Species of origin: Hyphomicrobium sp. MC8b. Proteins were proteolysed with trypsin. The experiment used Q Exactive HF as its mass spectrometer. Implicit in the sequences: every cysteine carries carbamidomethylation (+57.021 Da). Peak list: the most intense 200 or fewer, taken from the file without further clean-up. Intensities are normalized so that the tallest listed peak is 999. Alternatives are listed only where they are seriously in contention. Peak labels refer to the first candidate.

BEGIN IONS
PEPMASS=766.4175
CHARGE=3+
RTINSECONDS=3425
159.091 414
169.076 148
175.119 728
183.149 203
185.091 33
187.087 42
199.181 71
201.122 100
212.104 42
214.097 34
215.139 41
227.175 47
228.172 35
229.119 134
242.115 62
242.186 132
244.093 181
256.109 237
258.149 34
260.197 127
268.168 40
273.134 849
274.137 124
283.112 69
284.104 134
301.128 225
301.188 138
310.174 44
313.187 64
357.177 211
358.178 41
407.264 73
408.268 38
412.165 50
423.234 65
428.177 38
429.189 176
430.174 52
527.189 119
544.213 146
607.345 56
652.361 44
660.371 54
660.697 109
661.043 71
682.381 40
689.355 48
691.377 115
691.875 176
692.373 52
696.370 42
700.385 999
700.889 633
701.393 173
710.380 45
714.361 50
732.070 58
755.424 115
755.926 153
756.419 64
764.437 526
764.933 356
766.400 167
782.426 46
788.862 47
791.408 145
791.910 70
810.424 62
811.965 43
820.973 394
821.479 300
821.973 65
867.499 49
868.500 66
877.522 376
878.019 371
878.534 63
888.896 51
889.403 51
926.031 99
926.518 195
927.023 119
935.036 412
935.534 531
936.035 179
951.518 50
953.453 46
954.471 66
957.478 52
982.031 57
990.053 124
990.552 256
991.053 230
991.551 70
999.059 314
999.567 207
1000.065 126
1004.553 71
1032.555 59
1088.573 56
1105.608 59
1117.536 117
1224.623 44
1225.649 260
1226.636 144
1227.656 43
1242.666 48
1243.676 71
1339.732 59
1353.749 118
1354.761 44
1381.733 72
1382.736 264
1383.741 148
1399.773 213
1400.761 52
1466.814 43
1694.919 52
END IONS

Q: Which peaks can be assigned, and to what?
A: [(700.385, "y12^2+"), (273.134, "a2"), (175.119, "y1"), (700.889, "y12^2+ isotope"), (935.534, "y16^2+ isotope"), (764.437, "y13^2+"), (159.091, "Imm-W"), (935.036, "y16^2+"), (820.973, "y14^2+"), (877.522, "y15^2+"), (878.019, "y15^2+ isotope"), (764.933, "y13^2+ isotope"), (999.059, "y17^2+"), (821.479, "y14^2+ isotope"), (1382.736, "y12-NH3"), (990.552, "y17-NH3^2+"), (991.053, "y17-NH3^2+ isotope"), (301.128, "b2"), (1399.773, "y12"), (357.177, "int QDL"), (999.567, "y17^2+ isotope"), (926.518, "b16^2+"), (244.093, "int QD"), (936.035, "y16^2+ 2nd isotope"), (691.875, "y12-NH3^2+"), (429.189, "b3"), (701.393, "y12^2+ 2nd isotope"), (755.926, "y13-NH3^2+"), (1383.741, "y12-NH3 isotope"), (544.213, "b4"), (229.119, "int DL"), (284.104, "b2-NH3"), (242.186, "int IK"), (1000.065, "y17^2+ 2nd isotope"), (274.137, "a2 isotope"), (990.053, "y17-H2O^2+"), (927.023, "b16^2+ isotope"), (527.189, "b4-NH3"), (691.377, "y12-H2O^2+"), (755.424, "y13-H2O^2+"), (201.122, "int DL-CO"), (926.031, "y16-H2O^2+"), (1381.733, "y12-H2O"), (1004.553, "b17^2+"), (199.181, "int LI-CO"), (991.551, "y17-NH3^2+ 2nd isotope"), (868.500, "y15-H2O^2+"), (423.234, "y7^2+"), (821.973, "y14^2+ 2nd isotope"), (313.187, "int KPS"), (957.478, "y8-NH3"), (692.373, "y12-NH3^2+ isotope"), (430.174, "int WQD"), (714.361, "y6-H2O"), (412.165, "b3-NH3"), (227.175, "int LI"), (811.965, "y14-H2O^2+"), (358.178, "int QDL isotope"), (185.091, "int PS")]

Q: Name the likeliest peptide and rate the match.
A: NWQDLIKPSKLEIQTGRDR 0.99

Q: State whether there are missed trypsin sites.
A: Missed cleavage count: 2; located after K10 and R17.

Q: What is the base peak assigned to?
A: The ion y12^2+ accounts for m/z 700.385: the last 12 residues (PSKLEIQTGRDR), charge 2+.